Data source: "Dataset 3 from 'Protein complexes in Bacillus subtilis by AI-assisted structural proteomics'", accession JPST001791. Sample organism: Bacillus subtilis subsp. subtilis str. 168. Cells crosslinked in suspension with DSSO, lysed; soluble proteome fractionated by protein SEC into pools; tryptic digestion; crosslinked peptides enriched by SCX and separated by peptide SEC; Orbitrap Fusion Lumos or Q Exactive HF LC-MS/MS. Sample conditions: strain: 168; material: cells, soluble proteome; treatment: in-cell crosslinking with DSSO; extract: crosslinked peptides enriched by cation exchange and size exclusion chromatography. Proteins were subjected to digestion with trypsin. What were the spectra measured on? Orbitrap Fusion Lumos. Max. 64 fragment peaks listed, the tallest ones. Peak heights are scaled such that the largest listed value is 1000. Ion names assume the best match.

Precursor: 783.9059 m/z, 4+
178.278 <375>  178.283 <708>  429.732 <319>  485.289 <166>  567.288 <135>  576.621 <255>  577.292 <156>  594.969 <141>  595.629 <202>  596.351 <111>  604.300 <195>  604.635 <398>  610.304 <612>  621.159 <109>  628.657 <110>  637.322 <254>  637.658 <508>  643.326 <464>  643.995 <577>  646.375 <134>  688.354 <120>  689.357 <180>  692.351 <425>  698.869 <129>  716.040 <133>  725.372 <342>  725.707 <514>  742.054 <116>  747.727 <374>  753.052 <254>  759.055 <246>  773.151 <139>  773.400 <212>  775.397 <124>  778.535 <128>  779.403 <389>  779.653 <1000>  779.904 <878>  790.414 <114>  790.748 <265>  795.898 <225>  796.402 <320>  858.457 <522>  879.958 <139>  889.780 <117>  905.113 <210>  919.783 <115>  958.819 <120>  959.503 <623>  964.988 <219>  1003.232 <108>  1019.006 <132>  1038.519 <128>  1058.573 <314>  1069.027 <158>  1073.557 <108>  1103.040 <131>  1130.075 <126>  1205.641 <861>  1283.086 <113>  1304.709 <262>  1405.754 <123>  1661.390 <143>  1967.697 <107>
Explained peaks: 646.375 is y6+ | 858.457 is y8+ +PD | 429.732 is y8++ | 959.503 is y9+ +T | 1058.573 is y10+ +V | 1205.641 is y11+ +F | 1304.709 is y12+ +V | 1405.754 is y13+ +T | 1069.027 is y19++ | 596.351 is b6+ | 688.354 is b13++ | 795.898 is b15++ +SQ | 576.621 is b16+++ +H | 610.304 is b17+++ +T | 643.326 is b18+++ +V | 692.351 is b19+++ +F | 725.372 is b20+++ +V | 759.055 is b21+++ +T | 779.403 is prec-H2O++++ | 779.653 is prec-NH3++++ | 725.707 is b20+++ iso1 | 779.904 is prec-NH3++++ iso1 | 796.402 is b15++ iso1
Putative IDs: {"KPNGAKPGFVTYDSQHTVFVTPDADTVIK": "very likely"}
Mods: none
Formula: C142H218N36O44
Observed mass: 3131.594 Da
Residues the ladder does not order: K1-K6, P7-V10, T11-D13, S14-Q15, P22-D23, A24-K29